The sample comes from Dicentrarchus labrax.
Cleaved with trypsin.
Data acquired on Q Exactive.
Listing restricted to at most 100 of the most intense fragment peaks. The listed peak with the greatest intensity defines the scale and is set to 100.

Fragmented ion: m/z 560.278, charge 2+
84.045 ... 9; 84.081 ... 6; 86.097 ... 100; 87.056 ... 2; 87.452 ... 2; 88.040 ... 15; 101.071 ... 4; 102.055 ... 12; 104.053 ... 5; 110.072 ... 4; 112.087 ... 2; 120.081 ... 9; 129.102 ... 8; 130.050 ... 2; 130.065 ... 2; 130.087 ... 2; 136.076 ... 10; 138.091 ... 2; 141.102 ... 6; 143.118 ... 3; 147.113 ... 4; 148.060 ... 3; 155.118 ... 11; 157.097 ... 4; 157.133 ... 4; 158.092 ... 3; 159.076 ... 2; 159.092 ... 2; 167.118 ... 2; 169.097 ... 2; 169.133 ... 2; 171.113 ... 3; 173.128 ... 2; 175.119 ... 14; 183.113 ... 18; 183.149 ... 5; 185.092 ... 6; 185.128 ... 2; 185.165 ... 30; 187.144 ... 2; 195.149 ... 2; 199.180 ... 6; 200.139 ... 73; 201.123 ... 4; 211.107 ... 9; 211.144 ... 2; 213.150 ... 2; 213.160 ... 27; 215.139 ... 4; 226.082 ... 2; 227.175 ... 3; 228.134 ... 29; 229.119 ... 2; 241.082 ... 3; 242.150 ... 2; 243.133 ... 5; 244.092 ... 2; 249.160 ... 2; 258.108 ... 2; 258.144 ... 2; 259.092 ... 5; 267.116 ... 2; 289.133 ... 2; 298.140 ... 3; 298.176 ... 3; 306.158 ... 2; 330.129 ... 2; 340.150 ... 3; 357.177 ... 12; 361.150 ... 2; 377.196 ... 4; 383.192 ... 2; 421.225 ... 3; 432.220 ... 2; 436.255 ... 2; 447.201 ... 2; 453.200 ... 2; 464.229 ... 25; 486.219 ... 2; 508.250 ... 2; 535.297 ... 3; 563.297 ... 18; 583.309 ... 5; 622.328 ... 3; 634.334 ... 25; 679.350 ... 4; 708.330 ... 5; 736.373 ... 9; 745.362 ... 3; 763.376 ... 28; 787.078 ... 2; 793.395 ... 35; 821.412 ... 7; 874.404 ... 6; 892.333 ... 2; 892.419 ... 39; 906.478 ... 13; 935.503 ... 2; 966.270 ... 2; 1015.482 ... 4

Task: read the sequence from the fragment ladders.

Precursor neutral mass is 1118.541 Da (m/z 560.278, charge state 2+).

y ladder from the C-terminus, baseline water + proton = 19.018:
y1 175.119: +156.101 = R
y2 306.158: +131.039 = M
y3 377.196: +71.038 = A
y4 464.229: +87.033 = S
y5 563.297: +99.068 = V
y6 634.334: +71.037 = A
y7 763.376: +129.042 = E
y8 892.419: +129.043 = E
Final y -> MH+: 227.13 = a gap that may be A + R, or L/I + N, or Q + V (this step gives no order)

b series | from N-terminus | start H+ (1.007):
b2 228.134: +227.127 = a gap that may be A + R, or L/I + N, or Q + V (this step gives no order)
b3 357.177: +129.043 = E
b4 486.219: +129.042 = E

Together the steps give [gap 227.127]EEAVSAMR, with each open stretch written as its mass.

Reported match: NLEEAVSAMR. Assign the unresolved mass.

NL accounts for the 227.127 gap (calc. 227.127).
Calculated mass 1118.539 Da; observed 1118.541 Da.

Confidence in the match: very high
Explained peaks: 86.097 [imm. L/I], 200.139 [a2], 892.419 [y8], 228.134 [b2], 763.376 [y7], 464.229 [y4], 634.334 [y6], 563.297 [y5], 175.119 [y1], 102.055 [imm. E], 357.177 [b3], 84.045 [imm. E-H2O], 211.107 [b2-NH3], 874.404 [y8-H2O], 259.092 [internal EE], 243.133 [internal LE], 104.053 [imm. M], 377.196 [y3], 215.139 [internal LE-CO], 745.362 [y7-H2O], 158.092 [y1-NH3], 340.150 [b3-NH3], 143.118 [internal AV-CO], 171.113 [internal AV], 241.082 [internal EE-H2O], 447.201 [y4-NH3], 289.133 [y2-NH3], 330.129 [internal EEA], 306.158 [y2], 87.056 [a1], 486.219 [b4], 159.076 [internal SA], 112.087 [imm. R-NH3], 258.144 [internal AVS]
Apparently also in the isolation window: SPLLFEQER (2+), giving 185.092 [b2], 298.176 [b3], 432.220 [y3], 708.330 [y5], 821.412 [y6]